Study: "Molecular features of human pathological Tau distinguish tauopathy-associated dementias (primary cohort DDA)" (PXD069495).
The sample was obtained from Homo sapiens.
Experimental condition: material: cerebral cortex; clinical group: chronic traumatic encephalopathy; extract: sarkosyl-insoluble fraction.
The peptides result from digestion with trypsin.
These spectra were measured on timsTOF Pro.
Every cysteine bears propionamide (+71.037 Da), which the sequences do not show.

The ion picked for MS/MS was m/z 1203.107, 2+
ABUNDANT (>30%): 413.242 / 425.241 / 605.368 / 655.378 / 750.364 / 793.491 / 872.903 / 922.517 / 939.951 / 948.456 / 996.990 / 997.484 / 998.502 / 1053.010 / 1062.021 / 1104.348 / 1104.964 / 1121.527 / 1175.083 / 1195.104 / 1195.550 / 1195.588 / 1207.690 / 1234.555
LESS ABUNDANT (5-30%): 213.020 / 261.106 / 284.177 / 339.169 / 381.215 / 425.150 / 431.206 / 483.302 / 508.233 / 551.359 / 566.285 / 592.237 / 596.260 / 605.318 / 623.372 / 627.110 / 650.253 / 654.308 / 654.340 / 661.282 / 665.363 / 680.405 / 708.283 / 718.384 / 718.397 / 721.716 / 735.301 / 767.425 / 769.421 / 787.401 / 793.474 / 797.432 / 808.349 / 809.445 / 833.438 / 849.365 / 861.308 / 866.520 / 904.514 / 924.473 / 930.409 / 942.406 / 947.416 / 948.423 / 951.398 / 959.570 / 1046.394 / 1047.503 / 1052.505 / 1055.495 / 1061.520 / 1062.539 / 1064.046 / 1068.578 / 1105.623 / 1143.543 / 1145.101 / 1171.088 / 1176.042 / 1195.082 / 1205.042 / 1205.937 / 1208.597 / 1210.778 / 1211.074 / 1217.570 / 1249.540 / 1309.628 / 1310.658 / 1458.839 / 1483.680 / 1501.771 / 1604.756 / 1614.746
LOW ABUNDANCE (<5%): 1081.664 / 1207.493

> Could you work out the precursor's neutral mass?
2404.199 Da [(m/z − 1.00728) × 2].

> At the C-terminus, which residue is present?
Lysine, symbol K.

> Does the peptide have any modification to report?
No modification to report.

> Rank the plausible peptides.
GLLEPLGLECTFIDDISAYHK
Conf.: secure, 99%

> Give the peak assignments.
922.517 [b9]; 948.456 [y8]; 997.484 [y17^2+ isotope]; 996.990 [y17^2+]; 413.242 [b4]; 1053.010 [y18-NH3^2+]; 605.368 [b6-H2O]; 939.951 [y16-NH3^2+]; 680.405 [b7]; 623.372 [b6]; 284.177 [y2]; 930.409 [y8-H2O]; 904.514 [b9-H2O]; 1052.505 [y18-H2O^2+]; 793.474 [b8]; 1309.628 [y11]; 718.384 [y6]; 1061.520 [y9]; 1208.597 [y10]; 1483.680 [y12]